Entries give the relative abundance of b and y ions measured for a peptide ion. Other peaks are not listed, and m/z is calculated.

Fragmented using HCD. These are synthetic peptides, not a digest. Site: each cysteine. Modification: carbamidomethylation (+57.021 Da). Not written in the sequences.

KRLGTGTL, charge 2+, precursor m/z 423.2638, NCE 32
132.1019	100	y1
233.1496	34	y2
285.2033	15	b2
307.1927	17	b6(2+)
357.7165	27	b7(2+)
398.2874	5	b3
455.3089	12	b4
556.3566	15	b5
561.3243	17	y6
613.3780	76	b6
714.4257	44	b7
717.4254	14	y7

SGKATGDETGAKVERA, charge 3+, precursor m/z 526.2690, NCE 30
273.1557	10	b3
344.1928	17	b4
365.7140	7	y7(2+)
375.1987	7	y3
416.2378	28	y8(2+)
445.2405	7	b5
474.2671	17	y4
480.7591	17	y9(2+)
538.2725	3	y10(2+)
566.7833	28	y11(2+)
602.3621	10	y5
617.3071	72	y12(2+)
652.8257	100	y13(2+)
716.8732	7	y14(2+)
730.4206	10	y7
746.3315	7	b8
831.4683	7	y8

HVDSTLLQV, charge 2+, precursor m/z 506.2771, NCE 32
118.0863	23	y1
237.1346	16	b2
246.1448	20	y2
352.1616	7	b3
359.2289	5	y3
540.2413	29	b5
653.3253	100	b6
766.4094	32	b7
894.4680	6	b8